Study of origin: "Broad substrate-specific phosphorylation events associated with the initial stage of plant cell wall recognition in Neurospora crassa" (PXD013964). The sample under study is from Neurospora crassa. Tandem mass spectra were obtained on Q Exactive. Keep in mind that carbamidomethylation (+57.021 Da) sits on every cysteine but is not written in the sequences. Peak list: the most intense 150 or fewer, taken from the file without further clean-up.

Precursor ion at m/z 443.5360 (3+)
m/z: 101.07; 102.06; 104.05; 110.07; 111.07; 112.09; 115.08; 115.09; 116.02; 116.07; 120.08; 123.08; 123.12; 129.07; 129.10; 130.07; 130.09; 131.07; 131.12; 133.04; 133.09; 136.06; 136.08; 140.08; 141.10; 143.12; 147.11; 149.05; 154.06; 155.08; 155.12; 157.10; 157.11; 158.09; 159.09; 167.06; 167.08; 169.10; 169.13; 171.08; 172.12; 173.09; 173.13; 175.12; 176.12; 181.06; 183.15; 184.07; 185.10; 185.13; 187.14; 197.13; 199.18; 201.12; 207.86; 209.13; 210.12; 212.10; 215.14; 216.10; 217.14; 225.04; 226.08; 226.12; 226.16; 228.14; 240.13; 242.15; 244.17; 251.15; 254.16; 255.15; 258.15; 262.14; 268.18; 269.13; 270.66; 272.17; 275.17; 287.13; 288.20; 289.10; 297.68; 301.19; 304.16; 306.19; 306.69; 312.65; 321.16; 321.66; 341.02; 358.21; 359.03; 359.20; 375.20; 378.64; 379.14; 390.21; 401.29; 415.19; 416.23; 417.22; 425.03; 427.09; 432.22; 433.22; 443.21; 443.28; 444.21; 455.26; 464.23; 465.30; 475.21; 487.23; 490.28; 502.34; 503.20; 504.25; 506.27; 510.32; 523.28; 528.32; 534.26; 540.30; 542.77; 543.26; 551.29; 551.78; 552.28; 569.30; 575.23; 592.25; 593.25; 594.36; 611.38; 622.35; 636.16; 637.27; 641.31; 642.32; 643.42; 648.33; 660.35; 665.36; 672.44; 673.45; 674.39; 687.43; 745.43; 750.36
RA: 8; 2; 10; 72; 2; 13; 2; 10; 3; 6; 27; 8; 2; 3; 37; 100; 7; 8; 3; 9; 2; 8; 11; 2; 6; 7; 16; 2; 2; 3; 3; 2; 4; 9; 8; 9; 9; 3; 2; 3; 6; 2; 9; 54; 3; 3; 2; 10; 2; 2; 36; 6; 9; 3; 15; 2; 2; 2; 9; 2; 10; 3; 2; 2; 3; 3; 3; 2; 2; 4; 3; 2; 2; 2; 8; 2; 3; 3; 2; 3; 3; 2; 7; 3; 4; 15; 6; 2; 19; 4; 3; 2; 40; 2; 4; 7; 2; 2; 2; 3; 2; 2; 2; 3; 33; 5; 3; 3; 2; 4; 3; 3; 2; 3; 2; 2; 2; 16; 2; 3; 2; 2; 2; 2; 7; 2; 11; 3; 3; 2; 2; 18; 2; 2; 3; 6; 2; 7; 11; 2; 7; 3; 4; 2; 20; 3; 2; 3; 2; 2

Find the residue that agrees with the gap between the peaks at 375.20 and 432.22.
Delta = 57.02; match: glycine (G) (residue mass 57.02).

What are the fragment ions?
175.12 (y1); 432.22 (y4); 592.25 (y5); 112.09 (imm R-NH3); 158.09 (y1-NH3); 133.04 (imm C(cam)); 159.09 (imm W); 268.18 (b2-NH3); 433.22 (y4 M+1); 157.11 (y1-H2O); 304.16 (y2); 375.20 (y3); 270.66 (b4-H3PO4++); 287.13 (y2-NH3); 415.19 (y4-NH3); 464.23 (b8-H3PO4++); 176.12 (y1 M+1); 102.06 (imm E); 593.25 (y5 M+1); 575.23 (y5-NH3)

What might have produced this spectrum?
KRWS(ph)VCGAER (prob. 0.99)